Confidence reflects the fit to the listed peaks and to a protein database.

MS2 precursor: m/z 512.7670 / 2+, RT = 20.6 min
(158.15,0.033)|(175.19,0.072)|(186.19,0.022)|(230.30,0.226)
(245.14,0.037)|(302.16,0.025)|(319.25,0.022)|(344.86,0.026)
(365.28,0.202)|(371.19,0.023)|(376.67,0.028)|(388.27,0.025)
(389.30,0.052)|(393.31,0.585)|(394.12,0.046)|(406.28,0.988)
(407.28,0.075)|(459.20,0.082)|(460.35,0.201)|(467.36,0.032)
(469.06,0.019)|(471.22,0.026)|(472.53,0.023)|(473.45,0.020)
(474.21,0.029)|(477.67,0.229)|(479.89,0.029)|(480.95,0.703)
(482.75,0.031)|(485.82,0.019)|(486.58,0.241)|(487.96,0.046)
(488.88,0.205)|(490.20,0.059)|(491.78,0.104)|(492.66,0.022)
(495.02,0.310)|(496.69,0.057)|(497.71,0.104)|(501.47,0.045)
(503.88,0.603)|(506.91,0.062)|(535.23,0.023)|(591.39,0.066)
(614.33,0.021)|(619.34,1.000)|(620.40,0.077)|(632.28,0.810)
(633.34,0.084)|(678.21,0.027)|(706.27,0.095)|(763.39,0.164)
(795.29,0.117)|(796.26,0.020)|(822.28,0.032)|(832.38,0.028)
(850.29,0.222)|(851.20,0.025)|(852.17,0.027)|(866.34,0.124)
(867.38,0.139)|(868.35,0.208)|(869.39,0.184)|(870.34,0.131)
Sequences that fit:
1. [TMT6plex]-YPESGSR, 0.99
Mods: a TMT 6/10/11-plex tag on the N-terminus | Formula: C41[13C]4H70N11[15N]O15 | Monoisotopic mass: 1023.5188 Da | Bonds covered: 6 of 6 | Precursor neutral mass: 1023.519 Da | Residues whose order the peaks leave open: none
Assignments:
(158.15,0.033) = y1-NH3|(175.19,0.072) = y1|(186.19,0.022) = ?|(230.30,0.226) = ?
(245.14,0.037) = y2-NH3|(302.16,0.025) = y3-NH3|(319.25,0.022) = y3|(344.86,0.026) = ?
(365.28,0.202) = a1|(371.19,0.023) = ?|(376.67,0.028) = ?|(388.27,0.025) = y4-H2O
(389.30,0.052) = ?|(393.31,0.585) = b1|(394.12,0.046) = b1+i|(406.28,0.988) = y4
(407.28,0.075) = y4+i|(459.20,0.082) = ?|(460.35,0.201) = ?|(467.36,0.032) = ?
(469.06,0.019) = ?|(471.22,0.026) = ?|(472.53,0.023) = ?|(473.45,0.020) = ?
(474.21,0.029) = ?|(477.67,0.229) = ?|(479.89,0.029) = ?|(480.95,0.703) = ?
(482.75,0.031) = ?|(485.82,0.019) = ?|(486.58,0.241) = ?|(487.96,0.046) = ?
(488.88,0.205) = ?|(490.20,0.059) = b2|(491.78,0.104) = ?|(492.66,0.022) = ?
(495.02,0.310) = ?|(496.69,0.057) = ?|(497.71,0.104) = ?|(501.47,0.045) = ?
(503.88,0.603) = precursor-H2O(2+)|(506.91,0.062) = ?|(535.23,0.023) = y5|(591.39,0.066) = a3
(614.33,0.021) = y6-H2O|(619.34,1.000) = b3|(620.40,0.077) = b3+i|(632.28,0.810) = y6
(633.34,0.084) = y6+i|(678.21,0.027) = ?|(706.27,0.095) = b4|(763.39,0.164) = b5
(795.29,0.117) = ?|(796.26,0.020) = ?|(822.28,0.032) = ?|(832.38,0.028) = b6-H2O
(850.29,0.222) = b6|(851.20,0.025) = b6+i|(852.17,0.027) = ?|(866.34,0.124) = ?
(867.38,0.139) = ?|(868.35,0.208) = ?|(869.39,0.184) = ?|(870.34,0.131) = ?

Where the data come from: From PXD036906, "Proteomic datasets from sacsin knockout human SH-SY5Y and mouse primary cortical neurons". Sample species: Mus musculus. Proteolysis was carried out with trypsin. Spectra were acquired by CID fragmentation. Fragment masses are of low resolution, good to about 0.5 m/z.